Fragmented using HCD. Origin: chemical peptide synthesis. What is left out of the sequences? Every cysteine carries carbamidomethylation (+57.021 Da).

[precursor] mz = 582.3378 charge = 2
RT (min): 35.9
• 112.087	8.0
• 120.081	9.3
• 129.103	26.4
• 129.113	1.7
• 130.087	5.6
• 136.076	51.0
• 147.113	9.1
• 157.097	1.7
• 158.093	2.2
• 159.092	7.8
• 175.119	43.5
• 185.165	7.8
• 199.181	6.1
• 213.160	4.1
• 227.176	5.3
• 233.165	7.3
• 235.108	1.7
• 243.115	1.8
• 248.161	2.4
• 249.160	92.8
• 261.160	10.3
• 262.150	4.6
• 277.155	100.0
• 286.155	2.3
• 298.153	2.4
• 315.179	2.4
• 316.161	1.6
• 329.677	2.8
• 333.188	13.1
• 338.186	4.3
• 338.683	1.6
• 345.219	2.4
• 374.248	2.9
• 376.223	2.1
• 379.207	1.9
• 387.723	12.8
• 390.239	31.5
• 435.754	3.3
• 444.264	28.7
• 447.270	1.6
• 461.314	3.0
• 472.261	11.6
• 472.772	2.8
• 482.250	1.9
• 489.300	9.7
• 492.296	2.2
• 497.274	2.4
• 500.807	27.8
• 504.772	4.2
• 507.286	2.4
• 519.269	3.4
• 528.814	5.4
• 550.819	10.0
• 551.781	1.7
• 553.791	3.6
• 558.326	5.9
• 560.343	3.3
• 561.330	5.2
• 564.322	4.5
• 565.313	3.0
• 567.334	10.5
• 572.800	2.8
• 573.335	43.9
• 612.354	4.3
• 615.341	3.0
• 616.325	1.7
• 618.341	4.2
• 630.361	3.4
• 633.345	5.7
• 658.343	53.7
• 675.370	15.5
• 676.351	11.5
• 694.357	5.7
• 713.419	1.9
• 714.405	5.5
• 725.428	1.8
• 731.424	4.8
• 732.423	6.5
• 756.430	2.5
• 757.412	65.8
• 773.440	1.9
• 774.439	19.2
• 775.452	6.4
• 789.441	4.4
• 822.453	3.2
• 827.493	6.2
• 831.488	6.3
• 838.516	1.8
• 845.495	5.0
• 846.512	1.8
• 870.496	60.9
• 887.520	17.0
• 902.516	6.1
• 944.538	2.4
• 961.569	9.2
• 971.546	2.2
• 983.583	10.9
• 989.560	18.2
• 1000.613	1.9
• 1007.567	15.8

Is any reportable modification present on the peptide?
The answer is no.

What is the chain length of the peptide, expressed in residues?
9 amino acid residues.

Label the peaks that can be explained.
175.12 → y1+
262.15 → y2+
333.19 → y3+
675.37 → y5+
338.19 → y5++
774.44 → y6+
387.72 → y6++
887.52 → y7+
444.26 → y7++
1000.61 → y8+
500.81 → y8++
277.16 → b2+
390.24 → b3+
831.49 → b6+
902.52 → b7+
989.56 → b8+
158.09 → y1-NH3+
315.18 → y3-H2O+
316.16 → y3-NH3+
472.26 → y4-NH3+
658.34 → y5-NH3+
329.68 → y5-NH3++
756.43 → y6-H2O+
757.41 → y6-NH3+
379.21 → y6-NH3++
870.50 → y7-NH3+
435.75 → y7-NH3++
983.58 → y8-NH3+
492.30 → y8-NH3++
971.55 → b8-H2O+
249.16 → a2+
573.34 → precursor-H2O++
185.17 → IV-CO internal
199.18 → LI-CO internal
213.16 → IV internal
227.18 → LI internal
286.16 → VW internal
112.09 → imm. R-NH3
129.11 → imm. R
136.08 → imm. Y
159.09 → imm. W

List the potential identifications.
YLIVWRASR
Confidence: 99%

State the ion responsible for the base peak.
The peak at m/z 277.155 comes from b2+, that is, the first 2 residues (YL), charge 1+.

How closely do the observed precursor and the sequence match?
Theoretical m/z = 582.3378, thus error = -0.1 ppm.